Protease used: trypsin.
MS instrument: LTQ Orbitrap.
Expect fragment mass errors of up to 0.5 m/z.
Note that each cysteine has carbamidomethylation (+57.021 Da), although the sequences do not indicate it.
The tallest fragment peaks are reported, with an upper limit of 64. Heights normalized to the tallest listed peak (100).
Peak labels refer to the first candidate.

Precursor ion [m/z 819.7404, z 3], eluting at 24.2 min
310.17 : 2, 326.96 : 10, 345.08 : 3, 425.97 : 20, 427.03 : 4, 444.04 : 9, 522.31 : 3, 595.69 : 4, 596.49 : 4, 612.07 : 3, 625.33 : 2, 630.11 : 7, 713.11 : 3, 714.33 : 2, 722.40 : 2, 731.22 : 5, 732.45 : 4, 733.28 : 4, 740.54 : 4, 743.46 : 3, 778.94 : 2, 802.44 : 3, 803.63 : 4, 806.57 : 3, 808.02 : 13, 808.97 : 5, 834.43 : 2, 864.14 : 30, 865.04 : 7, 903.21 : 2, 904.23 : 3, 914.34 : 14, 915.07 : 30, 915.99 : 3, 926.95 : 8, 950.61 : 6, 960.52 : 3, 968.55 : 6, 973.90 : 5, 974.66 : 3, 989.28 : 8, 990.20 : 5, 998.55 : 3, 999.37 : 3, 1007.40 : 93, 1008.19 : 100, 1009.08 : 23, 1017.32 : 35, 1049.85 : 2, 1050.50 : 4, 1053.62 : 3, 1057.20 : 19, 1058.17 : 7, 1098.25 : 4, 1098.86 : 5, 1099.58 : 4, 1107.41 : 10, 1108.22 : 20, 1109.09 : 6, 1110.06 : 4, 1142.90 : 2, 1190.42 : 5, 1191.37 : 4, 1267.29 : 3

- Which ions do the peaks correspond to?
  * 522.31 = y4
* 722.40 = y6 +AE
* 1190.42 = y10
* 595.69 = y10++
* 864.14 = y15++
* 914.34 = y16++ +T
* 1007.40 = y17++ +W
* 1057.20 = y18++ +V
* 1107.41 = y19++ +T
* 345.08 = b3 +DQT
* 444.04 = b4 +V
* 630.11 = b5 +W
* 731.22 = b6 +T
* 968.55 = b17++
* 326.96 = b3-H2O
* 425.97 = b4-H2O or y7++
* 1191.37 = y10 isotope

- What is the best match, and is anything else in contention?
  DQTVWTPRPADPELEAEFLSR
P(correct): 99%